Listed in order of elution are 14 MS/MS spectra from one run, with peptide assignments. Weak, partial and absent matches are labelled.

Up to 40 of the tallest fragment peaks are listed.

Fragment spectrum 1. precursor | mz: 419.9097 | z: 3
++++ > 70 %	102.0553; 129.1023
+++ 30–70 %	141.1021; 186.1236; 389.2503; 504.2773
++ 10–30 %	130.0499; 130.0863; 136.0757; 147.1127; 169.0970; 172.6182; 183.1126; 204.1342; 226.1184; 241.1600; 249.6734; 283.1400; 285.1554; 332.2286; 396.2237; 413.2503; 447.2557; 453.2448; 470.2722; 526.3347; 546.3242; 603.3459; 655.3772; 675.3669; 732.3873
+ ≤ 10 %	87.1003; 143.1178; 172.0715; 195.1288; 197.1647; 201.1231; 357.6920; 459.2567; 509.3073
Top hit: KLNGIEVDGK(cam)K
Estimated confidence: 65%
Could also be: none of these, probability 35%
Measured neutral mass: 1256.707 Da
Peak identities:
129.1023: y(1)-18
102.0553: imm E
504.2773: y(4)
389.2503: y(3)
413.2503: b(4)
332.2286: y(2)
526.3347: b(5)
147.1127: y(1)
603.3459: y(5)
655.3772: b(6)
285.1554: internal LNG
396.2237: b(4)-17
130.0863: y(1)-17
732.3873: y(6)
195.1288: y(3)(2+)
357.6920: y(6)-18(2+)
509.3073: b(5)-17

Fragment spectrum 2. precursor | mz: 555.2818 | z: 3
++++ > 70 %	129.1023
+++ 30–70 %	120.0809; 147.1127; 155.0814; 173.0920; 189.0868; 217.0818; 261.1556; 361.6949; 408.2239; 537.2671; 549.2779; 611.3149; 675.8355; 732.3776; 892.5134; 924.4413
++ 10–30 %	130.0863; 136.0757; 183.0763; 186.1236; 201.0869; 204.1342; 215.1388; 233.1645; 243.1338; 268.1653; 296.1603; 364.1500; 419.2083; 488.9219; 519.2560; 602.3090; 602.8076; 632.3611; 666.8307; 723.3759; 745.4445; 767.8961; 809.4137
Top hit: EALELRDN(deam)GKEFGGK
Estimated confidence: 98%
Cleavages seen: 11 of 14; Measured neutral mass: 1662.824 Da
Peak identities:
129.1023: y(1)-18
675.8355: y(12)(2+)
611.3149: y(11)(2+)
732.3776: y(13)(2+)
173.0920: a(2)
361.6949: y(7)(2+)
408.2239: y(4)
120.0809: imm F
261.1556: y(3)
537.2671: y(5)
549.2779: precursor-18(3+)
924.4413: b(8)-18
147.1127: y(1)
201.0869: b(2)
183.0763: b(2)-18
130.0863: y(1)-17
666.8307: y(12)-18(2+)
204.1342: y(2)
243.1338: internal LE
186.1236: y(2)-18
519.2560: y(5)-18
215.1388: internal LE-28
767.8961: y(14)(2+)
296.1603: b(3)-18
419.2083: y(8)(2+)
809.4137: b(7)-18
602.8076: y(11)-18(2+) isotope
602.3090: y(11)-18(2+)
723.3759: y(13)-18(2+)

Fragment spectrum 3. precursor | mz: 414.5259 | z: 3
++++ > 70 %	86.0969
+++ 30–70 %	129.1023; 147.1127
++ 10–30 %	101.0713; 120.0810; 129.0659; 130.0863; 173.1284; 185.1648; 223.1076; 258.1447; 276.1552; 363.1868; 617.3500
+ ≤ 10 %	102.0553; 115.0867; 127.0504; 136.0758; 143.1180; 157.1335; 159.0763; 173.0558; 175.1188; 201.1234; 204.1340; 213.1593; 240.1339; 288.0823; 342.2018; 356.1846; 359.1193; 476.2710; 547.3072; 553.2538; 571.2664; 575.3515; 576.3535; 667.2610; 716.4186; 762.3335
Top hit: unassigned
Measured neutral mass: 1240.556 Da

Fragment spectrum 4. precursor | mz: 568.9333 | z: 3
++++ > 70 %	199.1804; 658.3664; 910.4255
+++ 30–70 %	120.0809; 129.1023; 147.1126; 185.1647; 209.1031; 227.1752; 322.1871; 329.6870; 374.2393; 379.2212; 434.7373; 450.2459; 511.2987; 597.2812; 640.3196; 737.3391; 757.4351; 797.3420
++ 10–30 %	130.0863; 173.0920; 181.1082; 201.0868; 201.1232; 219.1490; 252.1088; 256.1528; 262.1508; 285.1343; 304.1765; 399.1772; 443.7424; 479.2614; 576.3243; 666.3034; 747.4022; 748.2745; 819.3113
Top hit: HALQM(ox)C(triox)AEVFHNLK
Estimated confidence: 90%
Cleavages seen: 11 of 13; Measured neutral mass: 1703.778 Da
Peak identities:
658.3664: y(5)
511.2987: y(4)
209.1031: b(2)
120.0809: imm F
450.2459: b(4)
329.6870: y(5)(2+)
374.2393: y(3)
379.2212: y(6)(2+)
147.1126: y(1)
757.4351: y(6)
434.7373: y(7)-18(2+)
129.1023: y(1)-18
322.1871: b(3)
597.2812: b(5)
304.1765: b(3)-18
285.1343: internal FH
130.0863: y(1)-17
399.1772: internal FHN
479.2614: y(8)(2+)
201.0868: internal AE
252.1088: internal HN
443.7424: y(7)(2+)
181.1082: a(2)
256.1528: y(4)(2+)
173.0920: internal AE-28
748.2745: b(6)
819.3113: b(7)

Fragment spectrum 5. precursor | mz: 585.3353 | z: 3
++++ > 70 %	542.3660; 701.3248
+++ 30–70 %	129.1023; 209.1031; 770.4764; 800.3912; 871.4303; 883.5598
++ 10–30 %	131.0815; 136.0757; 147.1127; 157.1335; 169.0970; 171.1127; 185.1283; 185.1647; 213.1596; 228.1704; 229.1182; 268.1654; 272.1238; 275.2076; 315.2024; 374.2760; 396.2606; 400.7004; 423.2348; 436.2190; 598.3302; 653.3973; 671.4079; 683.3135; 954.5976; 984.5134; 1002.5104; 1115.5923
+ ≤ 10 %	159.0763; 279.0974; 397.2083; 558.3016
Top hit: unknown
Measured neutral mass: 1752.984 Da

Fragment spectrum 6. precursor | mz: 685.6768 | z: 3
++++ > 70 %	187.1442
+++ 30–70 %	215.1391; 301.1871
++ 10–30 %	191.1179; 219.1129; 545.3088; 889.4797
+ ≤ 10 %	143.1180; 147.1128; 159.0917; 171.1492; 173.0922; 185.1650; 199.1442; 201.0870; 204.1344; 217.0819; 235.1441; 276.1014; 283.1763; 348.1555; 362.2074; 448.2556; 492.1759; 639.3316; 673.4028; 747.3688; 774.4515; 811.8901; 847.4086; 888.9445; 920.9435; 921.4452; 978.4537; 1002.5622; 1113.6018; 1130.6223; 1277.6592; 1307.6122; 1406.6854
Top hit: IGNSYIVTEVSDEEGWKK via the M+1 peak
Estimated confidence: 60%
Could also be: none of these, probability 40%
Measured neutral mass: 2054.009 Da (M+1 peak)
Peak identities:
147.1128: y(1)
143.1180: a(2)
1307.6122: y(11)
978.4537: y(8)
1406.6854: y(12)
159.0917: imm W

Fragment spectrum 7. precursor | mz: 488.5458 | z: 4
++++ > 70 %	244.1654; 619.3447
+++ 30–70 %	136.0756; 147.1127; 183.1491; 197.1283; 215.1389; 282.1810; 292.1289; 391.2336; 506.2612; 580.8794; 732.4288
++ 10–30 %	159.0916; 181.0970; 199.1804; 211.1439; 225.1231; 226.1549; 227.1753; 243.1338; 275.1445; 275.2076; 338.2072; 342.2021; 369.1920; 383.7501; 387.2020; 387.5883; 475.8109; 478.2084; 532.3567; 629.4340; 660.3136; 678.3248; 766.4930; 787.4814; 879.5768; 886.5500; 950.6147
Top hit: YQWVTLPLALHGVIAK(me)K
Estimated confidence: 40%
Could also be: none of these, probability 60%
Measured neutral mass: 1950.154 Da
Peak identities:
580.8794: y(11)(2+)
292.1289: b(2)
282.1810: internal PLA
147.1127: y(1)
136.0756: imm Y
387.5883: y(11)(3+)
766.4930: y(7)
629.4340: y(6)
478.2084: b(3)
475.8109: y(9)(2+)
532.3567: y(10)(2+)
369.1920: internal WVT-18
950.6147: y(9)
660.3136: b(5)-18
383.7501: y(7)(2+)
678.3248: b(5)
879.5768: y(8)
387.2020: internal WVT
159.0916: imm W

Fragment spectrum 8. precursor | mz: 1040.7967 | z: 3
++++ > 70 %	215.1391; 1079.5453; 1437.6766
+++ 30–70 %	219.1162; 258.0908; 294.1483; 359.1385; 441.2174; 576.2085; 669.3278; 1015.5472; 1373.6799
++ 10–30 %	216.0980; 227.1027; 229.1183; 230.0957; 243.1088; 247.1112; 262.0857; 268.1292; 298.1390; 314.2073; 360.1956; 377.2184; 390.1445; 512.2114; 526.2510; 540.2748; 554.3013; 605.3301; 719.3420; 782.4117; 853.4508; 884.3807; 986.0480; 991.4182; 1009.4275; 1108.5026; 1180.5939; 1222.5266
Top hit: TDKYGN(deam)YM(ox)FFGVEPNSDGDIAAEKSGYK
Estimated confidence: 25%
Could also be: TDKYGNYM(ox)FFGVEPN(deam)SDGDIAAEKSGYK, probability 25%; TDKYGNYM(ox)FFGVEPNSDGDIAAEKSGYK via the M+1 peak, probability 10%; none of these, probability 40%
A deamidated peptide is hard to tell from a heavier isotope of the unmodified one.
Measured neutral mass: 3119.368 Da
Peak identities for the first candidate:
1437.6766: y(14)-17
719.3420: y(14)-17(2+)
782.4117: y(7)
853.4508: y(8)

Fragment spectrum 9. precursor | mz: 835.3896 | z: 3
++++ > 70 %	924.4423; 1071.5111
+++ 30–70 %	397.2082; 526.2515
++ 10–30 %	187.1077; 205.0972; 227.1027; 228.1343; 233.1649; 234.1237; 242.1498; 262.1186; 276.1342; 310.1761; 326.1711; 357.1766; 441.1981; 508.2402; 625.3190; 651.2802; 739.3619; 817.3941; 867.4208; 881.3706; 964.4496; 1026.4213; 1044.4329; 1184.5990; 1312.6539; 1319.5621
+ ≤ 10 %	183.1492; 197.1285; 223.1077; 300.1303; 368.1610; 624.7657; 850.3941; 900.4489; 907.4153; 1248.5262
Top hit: VQEFM(ox)TEYFGALFGQNVESYK via the M+1 peak
Estimated confidence: 99%
Cleavages seen: 16 of 20; Measured neutral mass: 2503.147 Da (M+1 peak)
Peak identities:
924.4423: y(8)
1071.5111: y(9)
397.2082: y(3)
526.2515: y(4)
739.3619: y(6)
228.1343: b(2)
1044.4329: b(8)
881.3706: b(7)
1184.5990: y(10)
205.0972: internal FG
625.3190: y(5)
1312.6539: y(12)
867.4208: y(7)
357.1766: b(3)
310.1761: y(2)
1319.5621: b(11)
651.2802: b(5)
1026.4213: b(8)-18
242.1498: internal GAL
276.1342: internal FGA
508.2402: y(4)-18
1248.5262: b(10)
300.1303: internal GQN
850.3941: y(7)-17
368.1610: internal YFG
907.4153: y(8)-17

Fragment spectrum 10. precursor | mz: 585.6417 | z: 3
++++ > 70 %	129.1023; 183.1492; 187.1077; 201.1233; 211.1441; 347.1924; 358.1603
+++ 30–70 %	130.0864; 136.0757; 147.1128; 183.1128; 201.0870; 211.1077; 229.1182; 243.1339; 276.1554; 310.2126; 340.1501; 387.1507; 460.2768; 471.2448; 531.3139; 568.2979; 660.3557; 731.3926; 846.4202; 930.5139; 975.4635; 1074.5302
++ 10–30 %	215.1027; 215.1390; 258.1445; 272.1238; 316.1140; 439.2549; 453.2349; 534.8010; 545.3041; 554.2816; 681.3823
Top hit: EVELPIVEN(deam)AEAIAEK
Estimated confidence: 99%
Cleavages seen: 14 of 15; Measured neutral mass: 1753.903 Da
Peak identities:
183.1492: internal LP-28
201.1233: a(2)
347.1924: y(3)
211.1441: internal LP
358.1603: b(3)
129.1023: y(1)-18
975.4635: y(9)
147.1128: y(1)
846.4202: y(8)
229.1182: b(2)
531.3139: y(5)
340.1501: b(3)-18
460.2768: y(4)
211.1077: b(2)-18
660.3557: y(6)
568.2979: b(5)
471.2448: b(4)
731.3926: y(7)
243.1339: internal EL
201.0870: internal AE
1074.5302: y(10)
130.0864: y(1)-17
276.1554: y(2)
310.2126: internal PIV
387.1507: internal N(deam)AEA
453.2349: b(4)-18
316.1140: internal EN(deam)A
439.2549: internal VELP
215.1390: internal EL-28
258.1445: y(2)-18
681.3823: b(6)
272.1238: internal AEA
554.2816: internal PIVEN(deam)

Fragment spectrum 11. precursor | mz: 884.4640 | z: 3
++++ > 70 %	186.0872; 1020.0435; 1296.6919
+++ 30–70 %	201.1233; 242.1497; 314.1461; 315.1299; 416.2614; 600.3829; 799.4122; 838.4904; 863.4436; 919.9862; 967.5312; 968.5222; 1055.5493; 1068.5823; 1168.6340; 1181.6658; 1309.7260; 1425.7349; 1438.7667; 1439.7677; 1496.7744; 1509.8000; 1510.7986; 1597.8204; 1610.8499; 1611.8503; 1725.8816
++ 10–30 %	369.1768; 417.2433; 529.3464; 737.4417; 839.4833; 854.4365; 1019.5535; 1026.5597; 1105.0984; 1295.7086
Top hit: NAQDGISLIQTAEGALTETHAILQR via the M+1 peak
Estimated confidence: 70%
Could also be: NAQ(deam)DGISLIQTAEGALTETHAILQR, probability 20%; none of these, probability 10%
A deamidated peptide is hard to tell from a heavier isotope of the unmodified one.
Measured neutral mass: 2650.370 Da (M+1 peak)
Peak identities for the first candidate:
186.0872: b(2)
1309.7260: y(12)
1068.5823: y(9)
416.2614: y(3)
315.1299: internal AQD
242.1497: internal GAL
1181.6658: y(10)
1611.8503: y(15) isotope
1439.7677: y(13) isotope
967.5312: y(8)
1438.7667: y(13)
838.4904: y(7)
1510.7986: y(14) isotope
1509.8000: y(14)
1610.8499: y(15)
314.1461: b(3)
600.3829: y(5)
737.4417: y(6)
1026.5597: y(19)(2+)
529.3464: y(4)

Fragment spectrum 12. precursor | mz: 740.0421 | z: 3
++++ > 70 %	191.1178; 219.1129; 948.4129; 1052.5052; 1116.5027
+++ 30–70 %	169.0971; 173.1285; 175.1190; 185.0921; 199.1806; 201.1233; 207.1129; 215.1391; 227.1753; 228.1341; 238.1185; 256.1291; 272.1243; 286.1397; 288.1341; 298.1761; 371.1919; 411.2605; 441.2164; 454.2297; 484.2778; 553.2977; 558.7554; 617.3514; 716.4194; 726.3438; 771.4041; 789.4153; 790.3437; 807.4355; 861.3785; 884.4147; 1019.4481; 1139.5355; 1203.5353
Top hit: not identified
Measured neutral mass: 2217.104 Da

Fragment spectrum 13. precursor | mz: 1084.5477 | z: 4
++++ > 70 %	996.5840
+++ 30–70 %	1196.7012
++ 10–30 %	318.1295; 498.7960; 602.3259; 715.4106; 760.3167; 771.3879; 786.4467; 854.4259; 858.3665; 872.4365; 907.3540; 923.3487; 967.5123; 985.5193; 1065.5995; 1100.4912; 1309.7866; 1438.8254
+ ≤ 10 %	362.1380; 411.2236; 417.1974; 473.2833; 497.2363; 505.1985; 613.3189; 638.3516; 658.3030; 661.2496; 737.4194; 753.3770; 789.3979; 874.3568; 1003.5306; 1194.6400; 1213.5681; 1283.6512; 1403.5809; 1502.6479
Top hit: EAIEAAQLKDVDPYTVGVVFASGM(ox)GGLEYLESQIVNLYTK via the M+1 peak
Estimated confidence: 60%
Could also be: none of these, probability 40%
Measured neutral mass: 4334.162 Da (M+1 peak)
Peak identities:
872.4365: b(16)(2+)
1065.5995: y(9)
1283.6512: b(12)
638.3516: y(5)
411.2236: y(3)
737.4194: y(6)
1194.6400: y(10)

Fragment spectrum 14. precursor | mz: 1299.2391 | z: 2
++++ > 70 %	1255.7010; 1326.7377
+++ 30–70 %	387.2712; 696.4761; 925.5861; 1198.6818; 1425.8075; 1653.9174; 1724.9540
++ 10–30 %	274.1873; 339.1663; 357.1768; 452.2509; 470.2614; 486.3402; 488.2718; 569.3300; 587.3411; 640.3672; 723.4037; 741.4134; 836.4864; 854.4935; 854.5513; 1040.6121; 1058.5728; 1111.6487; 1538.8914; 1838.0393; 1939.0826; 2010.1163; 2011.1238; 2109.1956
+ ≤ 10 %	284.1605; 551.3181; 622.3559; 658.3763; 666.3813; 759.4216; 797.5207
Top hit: SVTSIVATLADLVAGSADAGTPIVLVR via the M+1 peak
Estimated confidence: 99%
Cleavages seen: 20 of 26; Measured neutral mass: 2596.464 Da (M+1 peak)
Peak identities:
1326.7377: y(14)
1255.7010: y(13)
696.4761: y(6)
925.5861: y(9)
1724.9540: y(18)
1425.8075: y(15)
1653.9174: y(17)
387.2712: y(3)
1198.6818: y(12)
470.2614: b(5)-18
357.1768: b(4)-18
1111.6487: y(11)
1538.8914: y(16)
2011.1238: y(21) isotope
1040.6121: y(10)
741.4134: b(8)-18
1939.0826: y(20)
1838.0393: y(19)
2010.1163: y(21)
486.3402: y(4)
854.4935: b(9)-18
569.3300: b(6)-18
854.5513: y(8)
640.3672: b(7)-18
274.1873: y(2)
1058.5728: b(11)
488.2718: b(5)
587.3411: b(6)
2109.1956: y(22)
797.5207: y(7)
759.4216: b(8)
658.3763: b(7)

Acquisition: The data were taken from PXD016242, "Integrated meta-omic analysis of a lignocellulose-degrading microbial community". The proteins had been digested by trypsin. Note that the data were acquired on Q Exactive with HCD fragmentation.